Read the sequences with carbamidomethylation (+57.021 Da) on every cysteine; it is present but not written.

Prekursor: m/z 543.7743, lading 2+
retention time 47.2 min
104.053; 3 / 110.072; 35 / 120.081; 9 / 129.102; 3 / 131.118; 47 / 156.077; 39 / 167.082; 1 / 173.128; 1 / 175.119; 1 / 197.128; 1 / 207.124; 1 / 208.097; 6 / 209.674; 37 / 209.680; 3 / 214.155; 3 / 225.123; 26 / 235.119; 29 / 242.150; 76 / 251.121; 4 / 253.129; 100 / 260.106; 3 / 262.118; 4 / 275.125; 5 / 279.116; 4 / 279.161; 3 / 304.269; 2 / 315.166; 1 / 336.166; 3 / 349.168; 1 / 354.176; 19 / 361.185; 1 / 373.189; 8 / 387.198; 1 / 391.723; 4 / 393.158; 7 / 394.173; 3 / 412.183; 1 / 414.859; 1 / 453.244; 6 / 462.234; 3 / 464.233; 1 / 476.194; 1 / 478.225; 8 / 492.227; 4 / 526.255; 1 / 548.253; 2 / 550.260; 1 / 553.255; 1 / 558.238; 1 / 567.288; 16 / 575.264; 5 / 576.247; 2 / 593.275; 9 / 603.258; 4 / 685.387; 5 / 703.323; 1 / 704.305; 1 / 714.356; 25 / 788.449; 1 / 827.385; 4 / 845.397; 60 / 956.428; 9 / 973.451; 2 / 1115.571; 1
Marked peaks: y1 156.077, y2 253.129, y3 354.176, y4 453.244, y5 567.288, y6 714.356, y7 845.397, y8 973.451, b2 242.150, b3 373.189, y2-H2O 235.119, y3-H2O 336.166, y5-NH3 550.260, y6-NH3²⁺ 349.168, y7-H2O 827.385, y8-NH3 956.428, y8-H2O²⁺ 478.225, b2-NH3 225.123, a2 214.155, int MF-CO 251.121, int QM 260.106, int FN 262.118, int MF 279.116, int NVT 315.166, int FNV 361.185, int MFN 393.158, int FNVT 462.234, int MFNV 492.227, immonium M 104.053, immonium H 110.072, immonium F 120.081
Top hit: LQMFNVTPH
Confidence in the match: 99%
Chemical formula: C49H75N13O13S
Explained intensity: 76%
Bond coverage: 8 of 8
Species: Homo sapiens
Residues whose order the peaks leave open: none

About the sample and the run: The sample comes from Homo sapiens. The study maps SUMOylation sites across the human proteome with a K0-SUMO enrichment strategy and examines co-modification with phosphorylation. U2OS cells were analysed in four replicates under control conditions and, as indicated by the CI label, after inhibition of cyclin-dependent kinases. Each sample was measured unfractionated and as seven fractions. Experimental condition: strain: U2OS; material: cells; extract: SUMO-modified peptides enriched; method: Q Exactive HF, fractionated; fraction: fraction 4. How were the ions fragmented? By HCD.